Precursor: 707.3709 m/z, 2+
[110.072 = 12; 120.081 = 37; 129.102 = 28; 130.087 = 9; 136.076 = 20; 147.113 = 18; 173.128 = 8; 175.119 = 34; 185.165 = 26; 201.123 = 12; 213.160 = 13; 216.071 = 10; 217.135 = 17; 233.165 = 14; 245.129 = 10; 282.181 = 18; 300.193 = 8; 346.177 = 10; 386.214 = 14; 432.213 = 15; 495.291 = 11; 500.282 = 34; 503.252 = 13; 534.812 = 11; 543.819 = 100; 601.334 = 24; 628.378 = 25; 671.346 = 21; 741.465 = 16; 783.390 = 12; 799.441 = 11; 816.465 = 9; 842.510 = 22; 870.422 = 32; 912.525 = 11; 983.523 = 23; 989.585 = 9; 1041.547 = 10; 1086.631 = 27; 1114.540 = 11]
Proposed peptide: ISVMISGGPWPNR [very strong, 99%]
Theoretical neutral mass: 1412.7235 Da; Mass error: +2.7 ppm; Share of listed intensity explained: 20%; Bonds covered: 6 of 12; Species: Mus musculus
Fragment annotation: 173.128 is a2, 175.119 is y1, 201.123 is b2, 282.181 is b3-H2O, 300.193 is b3, 386.214 is y3, 783.390 is y7, 870.422 is y8, 1114.540 is y10
Likely also present: VLDPFTIKPLDR, 2+, precursor 707.41. Ions: 213.160 is b2, 500.282 is y4, 628.378 is y5, 741.465 is y6, 842.510 is y7, 1086.631 is y9

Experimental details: Sample organism: Mus musculus. The sample: strain: C57BL/6; material: jejunum enterocytes. Proteolytic enzyme: trypsin. Peptide fragmentation: HCD.